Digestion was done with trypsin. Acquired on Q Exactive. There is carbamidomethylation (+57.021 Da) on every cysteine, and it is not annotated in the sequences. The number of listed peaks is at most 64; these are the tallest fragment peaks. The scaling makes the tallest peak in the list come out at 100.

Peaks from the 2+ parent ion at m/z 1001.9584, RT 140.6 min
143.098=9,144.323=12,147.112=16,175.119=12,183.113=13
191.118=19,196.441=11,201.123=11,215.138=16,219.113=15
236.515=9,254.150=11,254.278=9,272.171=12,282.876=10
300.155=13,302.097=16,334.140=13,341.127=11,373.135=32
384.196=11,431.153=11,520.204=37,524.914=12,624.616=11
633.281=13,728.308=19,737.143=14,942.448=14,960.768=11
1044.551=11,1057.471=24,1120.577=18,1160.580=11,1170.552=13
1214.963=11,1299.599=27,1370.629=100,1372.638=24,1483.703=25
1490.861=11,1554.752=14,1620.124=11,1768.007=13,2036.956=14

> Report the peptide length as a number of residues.
It contains 18 residues.

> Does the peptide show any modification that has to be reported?
The answer is no.

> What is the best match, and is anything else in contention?
AFDDAIAELDTLSEDSYK - 99%

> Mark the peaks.
147.112  y1
728.308  y6
942.448  y8
1057.471  y9
1170.552  y10
1299.599  y11
1370.629  y12
1483.703  y13
1554.752  y14
219.113  b2
334.140  b3
520.204  b5
633.281  b6
431.153  b4-H2O
191.118  a2
183.113  int(LS-H2O)
201.123  int(LS)
215.138  int(TL)
300.155  int(DAI)
302.097  int(DDA)

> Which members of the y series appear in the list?
y1, y6, y8, y9, y10, y11, y12, y13 and y14.

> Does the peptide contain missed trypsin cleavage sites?
Missed cleavages: none.

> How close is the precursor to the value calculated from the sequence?
Theoretical m/z 1001.9600; mass error -1.6 ppm.